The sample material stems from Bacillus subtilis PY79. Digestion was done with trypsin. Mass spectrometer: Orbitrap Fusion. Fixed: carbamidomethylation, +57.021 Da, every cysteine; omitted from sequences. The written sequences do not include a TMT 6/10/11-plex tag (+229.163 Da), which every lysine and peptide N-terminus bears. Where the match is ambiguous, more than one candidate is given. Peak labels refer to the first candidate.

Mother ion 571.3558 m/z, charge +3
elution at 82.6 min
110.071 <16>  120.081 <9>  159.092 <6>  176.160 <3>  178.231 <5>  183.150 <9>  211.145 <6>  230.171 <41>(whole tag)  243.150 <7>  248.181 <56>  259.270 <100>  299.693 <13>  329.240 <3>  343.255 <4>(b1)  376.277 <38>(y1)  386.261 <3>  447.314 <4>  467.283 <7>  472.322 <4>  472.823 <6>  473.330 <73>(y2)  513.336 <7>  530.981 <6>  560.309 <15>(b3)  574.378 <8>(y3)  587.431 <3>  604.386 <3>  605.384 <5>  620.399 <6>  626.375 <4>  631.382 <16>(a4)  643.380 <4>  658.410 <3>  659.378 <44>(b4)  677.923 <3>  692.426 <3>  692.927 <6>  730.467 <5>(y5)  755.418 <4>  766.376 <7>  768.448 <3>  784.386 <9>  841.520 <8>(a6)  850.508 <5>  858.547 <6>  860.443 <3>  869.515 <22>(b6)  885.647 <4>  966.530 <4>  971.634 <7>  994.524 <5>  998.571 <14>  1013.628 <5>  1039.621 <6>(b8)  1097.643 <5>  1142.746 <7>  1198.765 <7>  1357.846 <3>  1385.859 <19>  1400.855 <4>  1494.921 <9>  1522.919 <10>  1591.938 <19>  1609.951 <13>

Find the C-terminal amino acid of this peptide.
Lysine [K].

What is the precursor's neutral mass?
The m/z less the proton mass (1.00728), all multiplied by 3, is 1711.046 Da.

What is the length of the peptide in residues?
Its length is 12 residues.

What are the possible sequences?
LCGVPILGVTPK, probability 99%

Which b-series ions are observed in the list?
b1, b3, b4, b6 and b8.

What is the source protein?
ATP-dependent dethiobiotin synthetase BioD (bioD, P53558), residues 192 to 203.